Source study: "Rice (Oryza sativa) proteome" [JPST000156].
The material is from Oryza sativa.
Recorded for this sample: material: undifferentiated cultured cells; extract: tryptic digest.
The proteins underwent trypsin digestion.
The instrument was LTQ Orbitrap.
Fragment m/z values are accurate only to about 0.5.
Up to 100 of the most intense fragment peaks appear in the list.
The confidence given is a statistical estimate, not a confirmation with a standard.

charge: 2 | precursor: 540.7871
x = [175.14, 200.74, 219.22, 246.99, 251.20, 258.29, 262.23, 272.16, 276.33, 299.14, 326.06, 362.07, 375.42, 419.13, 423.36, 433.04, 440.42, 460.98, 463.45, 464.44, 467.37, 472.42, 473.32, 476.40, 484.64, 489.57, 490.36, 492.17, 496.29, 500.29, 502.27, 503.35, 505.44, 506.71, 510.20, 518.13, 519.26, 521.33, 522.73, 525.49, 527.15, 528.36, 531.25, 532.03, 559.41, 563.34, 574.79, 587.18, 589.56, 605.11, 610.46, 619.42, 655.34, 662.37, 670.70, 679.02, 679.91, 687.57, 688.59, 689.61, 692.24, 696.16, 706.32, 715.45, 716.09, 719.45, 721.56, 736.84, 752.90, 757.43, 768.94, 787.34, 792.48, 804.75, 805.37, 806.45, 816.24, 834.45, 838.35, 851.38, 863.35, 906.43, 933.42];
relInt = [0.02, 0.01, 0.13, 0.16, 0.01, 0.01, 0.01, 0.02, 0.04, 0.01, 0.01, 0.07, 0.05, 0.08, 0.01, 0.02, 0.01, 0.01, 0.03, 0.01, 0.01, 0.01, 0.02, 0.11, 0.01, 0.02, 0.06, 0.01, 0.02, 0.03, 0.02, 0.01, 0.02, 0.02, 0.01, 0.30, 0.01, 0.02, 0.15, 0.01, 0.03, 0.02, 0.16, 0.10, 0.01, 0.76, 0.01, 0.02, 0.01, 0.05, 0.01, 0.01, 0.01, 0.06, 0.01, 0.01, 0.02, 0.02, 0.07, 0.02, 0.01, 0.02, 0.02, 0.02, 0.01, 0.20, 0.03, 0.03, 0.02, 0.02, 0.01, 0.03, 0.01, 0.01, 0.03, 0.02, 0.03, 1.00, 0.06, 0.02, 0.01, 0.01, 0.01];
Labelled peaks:
- y2, 276.33
- y3, 375.42
- y4, 476.40
- y5, 563.34
- y6, 662.37
- y7, 719.45
- y8, 834.45
- b2, 246.99
- b3, 362.07
- b4, 419.13
- b5, 518.13
- b6, 605.11
- b8, 805.37
- b5-H2O, 500.29
- b6-H2O, 587.18
- b8-H2O, 787.34
- a2, 219.22
- b5 isotope, 519.26
- b8 isotope, 806.45
Best match: FVDGVSTVTR
Confidence: 0.99
Other candidates: none close
Mods: none | Formula: C47H77N13O16 | Monoisotopic mass: 1079.5611 Da | Cleavages seen: 7 of 9 | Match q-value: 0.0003 | Protein: Structural maintenance of chromosomes protein (Os01g0904400, Q0JGU1) | Protein's organism: Oryza sativa | Observed mass: 1079.560 Da | Residues the ladder does not order: F1-V2, T9-R10